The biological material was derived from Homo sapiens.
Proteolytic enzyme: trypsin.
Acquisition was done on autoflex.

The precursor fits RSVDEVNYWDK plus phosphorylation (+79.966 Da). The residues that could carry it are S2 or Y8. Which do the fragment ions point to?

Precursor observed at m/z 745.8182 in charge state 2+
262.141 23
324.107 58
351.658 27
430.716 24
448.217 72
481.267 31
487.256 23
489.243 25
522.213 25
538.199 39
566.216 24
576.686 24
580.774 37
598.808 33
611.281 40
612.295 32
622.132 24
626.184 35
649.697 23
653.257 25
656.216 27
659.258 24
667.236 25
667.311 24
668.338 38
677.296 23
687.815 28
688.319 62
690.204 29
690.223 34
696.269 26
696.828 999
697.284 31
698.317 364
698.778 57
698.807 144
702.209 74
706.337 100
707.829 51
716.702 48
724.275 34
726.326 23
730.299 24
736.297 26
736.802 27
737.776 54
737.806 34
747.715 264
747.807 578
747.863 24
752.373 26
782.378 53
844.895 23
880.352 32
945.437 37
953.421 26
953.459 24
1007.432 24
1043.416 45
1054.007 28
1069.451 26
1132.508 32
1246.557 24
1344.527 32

The residue carrying it is S2: RS(+79.97)VDEVNYWDK. On the basis of b_2 at 324.107, b_4 at 538.199 and y_4 at 611.281, the site that fits is S2, not Y8.

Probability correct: 99%
Fragment assignments: 262.141 -> y_2 | 324.107 -> b_2 | 448.217 -> y_3 | 522.213 -> b_8++ | 538.199 -> b_4 | 611.281 -> y_4 | 659.258 -> y_10-NH3++ | 667.236 -> b_5 | 668.338 -> b_6-H3PO4 | 696.828 -> p-H3PO4++ | 736.802 -> p-H2O++ | 782.378 -> b_7-H3PO4 | 880.352 -> b_7 | 945.437 -> b_8-H3PO4 | 953.421 -> y_7 | 1043.416 -> b_8 | 1246.557 -> b_10-H3PO4 | 1344.527 -> b_10